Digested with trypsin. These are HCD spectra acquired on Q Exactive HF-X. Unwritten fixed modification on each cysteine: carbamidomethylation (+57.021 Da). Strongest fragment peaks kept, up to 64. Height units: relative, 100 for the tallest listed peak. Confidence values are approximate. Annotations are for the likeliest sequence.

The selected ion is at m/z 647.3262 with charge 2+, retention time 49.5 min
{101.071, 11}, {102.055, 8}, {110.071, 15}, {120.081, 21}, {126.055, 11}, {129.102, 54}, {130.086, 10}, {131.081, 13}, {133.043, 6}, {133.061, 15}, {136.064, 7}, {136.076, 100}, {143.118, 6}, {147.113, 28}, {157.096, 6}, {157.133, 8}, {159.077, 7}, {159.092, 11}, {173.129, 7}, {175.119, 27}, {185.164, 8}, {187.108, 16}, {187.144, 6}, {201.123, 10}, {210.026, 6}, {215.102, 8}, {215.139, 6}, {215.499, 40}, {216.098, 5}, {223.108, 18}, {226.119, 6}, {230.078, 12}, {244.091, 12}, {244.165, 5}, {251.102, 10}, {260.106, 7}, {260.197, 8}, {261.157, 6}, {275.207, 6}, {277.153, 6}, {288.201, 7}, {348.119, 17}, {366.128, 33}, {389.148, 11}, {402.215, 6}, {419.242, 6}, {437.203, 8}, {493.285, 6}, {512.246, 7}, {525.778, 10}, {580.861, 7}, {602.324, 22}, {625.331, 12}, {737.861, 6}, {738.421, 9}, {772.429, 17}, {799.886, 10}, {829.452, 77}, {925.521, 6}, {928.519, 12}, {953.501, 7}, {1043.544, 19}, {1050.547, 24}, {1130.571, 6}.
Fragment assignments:
175.119: y1
288.201: y2
602.324: y5
772.429: y7
829.452: y8
928.519: y9
1043.544: y10
1130.571: y11
251.102: b2
366.128: b3
348.119: b3-H2O
223.108: a2
101.071: Imm-Q
102.055: Imm-E
136.076: Imm-Y
Putative IDs: {"YSDVGGLGEQIR": 0.99}
Mods: none
Elemental formula: C55H88N16O20
Calculated mass: 1292.6361 Da
Cleavages seen: 8 of 11
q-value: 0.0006
Stretches of unproven order: G6-L7, G8-Q10